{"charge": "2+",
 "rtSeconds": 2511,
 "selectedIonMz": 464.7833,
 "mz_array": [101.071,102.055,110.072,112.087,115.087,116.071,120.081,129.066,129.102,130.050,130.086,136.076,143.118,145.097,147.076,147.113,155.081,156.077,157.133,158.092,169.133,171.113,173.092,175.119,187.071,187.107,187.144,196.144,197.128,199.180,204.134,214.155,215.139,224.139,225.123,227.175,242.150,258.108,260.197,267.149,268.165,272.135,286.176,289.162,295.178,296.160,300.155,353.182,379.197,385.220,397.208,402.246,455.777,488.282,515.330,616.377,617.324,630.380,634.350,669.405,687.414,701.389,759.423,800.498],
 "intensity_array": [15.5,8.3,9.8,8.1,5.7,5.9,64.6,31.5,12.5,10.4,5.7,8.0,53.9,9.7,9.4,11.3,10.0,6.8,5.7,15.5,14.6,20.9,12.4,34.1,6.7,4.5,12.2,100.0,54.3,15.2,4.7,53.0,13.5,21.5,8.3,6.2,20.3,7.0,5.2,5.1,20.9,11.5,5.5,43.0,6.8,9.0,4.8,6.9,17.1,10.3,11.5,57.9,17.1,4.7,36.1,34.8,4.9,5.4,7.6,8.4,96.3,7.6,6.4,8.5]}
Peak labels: 101.07 [a1] | 112.09 [immonium R-NH3] | 143.12 [internal LG-CO] | 145.10 [internal AT-CO] | 155.08 [internal AT-H2O] | 158.09 [y1-NH3] | 171.11 [internal LG] | 173.09 [internal AT] | 175.12 [y1] | 187.14 [internal TL-CO] | 197.13 [internal TL-H2O] | 199.18 [internal LL-CO] | 214.16 [a2] | 215.14 [internal TL] | 224.14 [b2-H2O] | 225.12 [b2-NH3] | 227.18 [internal LL] | 242.15 [b2] | 268.17 [internal IAT-H2O] | 272.14 [y3-NH3] | 286.18 [internal IAT] | 289.16 [y3] | 295.18 [b3-H2O] | 296.16 [b3-NH3] | 385.22 [y4-NH3] | 397.21 [b4-NH3] | 402.25 [y4] | 455.78 [prec-H2O^2] | 515.33 [y5] | 616.38 [y6] | 669.41 [y7-H2O] | 687.41 [y7] | 800.50 [y8]
Best candidate: QIATLLGGR
Match probability: 99%
Lower-ranked matches: none
Modifications: none; Molecular formula: C40H73N13O12; Calculated monoisotopic mass: 927.5502 Da; Precursor mass error: +2.0 ppm; Share of listed intensity explained: 65%; Bonds covered: 7 of 8; Observed mass: 927.552 Da; Termini: one end was not made by the enzyme

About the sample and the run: The sample material stems from Synechococcus elongatus PCC 7942 = FACHB-805. Isolated thylakoid membranes digested in-solution with trypsin (Rapigest, ammonium bicarbonate), C18 StageTip desalting; nanoLC-MS/MS on a Q Exactive in data-dependent top-10 mode; label-free quantification in Progenesis QI. Sample details: strain: PCC 7942; material: isolated thylakoid membranes; genotype: wild type; medium: BG11; treatment: growth light (40 µmol photons m-2 s-1); time: 14 days. Cleavage enzyme: trypsin. MS instrument: Q Exactive.